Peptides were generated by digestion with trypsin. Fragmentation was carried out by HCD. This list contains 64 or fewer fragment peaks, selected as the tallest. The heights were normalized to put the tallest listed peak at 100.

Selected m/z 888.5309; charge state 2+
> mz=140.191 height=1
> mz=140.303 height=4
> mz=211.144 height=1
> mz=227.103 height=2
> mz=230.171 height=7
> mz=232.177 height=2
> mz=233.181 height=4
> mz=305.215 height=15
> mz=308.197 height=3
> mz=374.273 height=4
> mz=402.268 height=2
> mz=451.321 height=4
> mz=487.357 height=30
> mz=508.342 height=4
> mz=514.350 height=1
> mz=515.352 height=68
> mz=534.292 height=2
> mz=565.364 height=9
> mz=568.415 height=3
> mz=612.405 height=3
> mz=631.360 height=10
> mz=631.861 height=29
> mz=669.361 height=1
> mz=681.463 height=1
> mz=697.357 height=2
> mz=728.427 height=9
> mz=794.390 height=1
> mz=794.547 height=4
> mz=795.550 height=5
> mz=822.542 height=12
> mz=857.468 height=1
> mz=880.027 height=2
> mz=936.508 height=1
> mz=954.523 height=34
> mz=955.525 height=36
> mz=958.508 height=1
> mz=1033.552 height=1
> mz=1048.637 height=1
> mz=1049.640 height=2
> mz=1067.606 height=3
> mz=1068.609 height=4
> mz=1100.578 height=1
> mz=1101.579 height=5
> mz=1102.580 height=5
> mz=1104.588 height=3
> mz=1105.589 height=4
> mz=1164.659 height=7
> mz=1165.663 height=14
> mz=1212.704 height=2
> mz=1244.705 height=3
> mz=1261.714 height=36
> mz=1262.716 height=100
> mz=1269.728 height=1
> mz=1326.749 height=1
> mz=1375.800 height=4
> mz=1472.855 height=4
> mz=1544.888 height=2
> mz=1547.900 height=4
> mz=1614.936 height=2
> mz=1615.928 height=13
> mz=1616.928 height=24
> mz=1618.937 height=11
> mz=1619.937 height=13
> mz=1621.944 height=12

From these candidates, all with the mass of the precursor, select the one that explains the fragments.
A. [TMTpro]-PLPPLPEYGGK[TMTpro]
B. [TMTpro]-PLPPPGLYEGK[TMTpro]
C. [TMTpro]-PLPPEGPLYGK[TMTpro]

A, i.e. [TMTpro]-PLPPLPEYGGK[TMTpro].

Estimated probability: 99%
Interpreted peaks: int. LP at 211.144 | int. PE at 227.103 | tag ion at 305.215 | int. LPP at 308.197 | a1 at 374.273 | b1 at 402.268 | y1 at 451.321 | a2 at 487.357 | y2 at 508.342 | b2 at 515.352 | int. PPLPE at 534.292 | y3 at 565.364 | b3 at 612.405 | y9++ at 631.360 | int. PPLPEY at 697.357 | y4 at 728.427 | a5 at 794.547 | b5 at 822.542 | y5 at 857.468 | precursor-NH3++ at 880.027 | y6-H2O at 936.508 | y6 at 954.523 | y6 iso1 at 955.525 | b7 at 1048.637 | y7 at 1067.606 | y8 at 1164.659 | y9 at 1261.714